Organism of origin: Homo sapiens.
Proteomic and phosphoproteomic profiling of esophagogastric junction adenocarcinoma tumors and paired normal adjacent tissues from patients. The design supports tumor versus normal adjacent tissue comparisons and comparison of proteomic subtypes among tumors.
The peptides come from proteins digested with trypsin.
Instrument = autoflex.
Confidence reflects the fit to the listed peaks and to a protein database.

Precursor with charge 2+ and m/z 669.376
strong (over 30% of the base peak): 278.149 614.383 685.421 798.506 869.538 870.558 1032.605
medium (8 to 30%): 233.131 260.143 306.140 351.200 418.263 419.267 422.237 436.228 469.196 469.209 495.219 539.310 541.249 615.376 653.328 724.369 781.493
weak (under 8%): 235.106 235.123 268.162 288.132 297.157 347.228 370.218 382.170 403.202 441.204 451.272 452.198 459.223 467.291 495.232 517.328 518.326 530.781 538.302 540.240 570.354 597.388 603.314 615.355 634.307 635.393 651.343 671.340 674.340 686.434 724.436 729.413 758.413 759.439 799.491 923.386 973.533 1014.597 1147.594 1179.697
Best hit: (cam)-TFYALAPVATVK
Assignment confidence: more likely than not
Alternative assignments: none
Precursor neutral mass: 1336.737 Da
Matched peaks: 235.106: internal-YA; 268.162: internal-APV; 278.149: a2; 288.132: b2-H2O; 306.140: b2; 347.228: y3; 418.263: y4; 469.209: b3; 517.328: y5; 540.240: b4; 614.383: y6; 653.328: b5; 685.421: y7; 724.369: b6; 781.493: y8-NH3; 798.506: y8; 869.538: y9; 973.533: b9-H2O; 1014.597: y10-H2O; 1032.605: y10; 1179.697: y11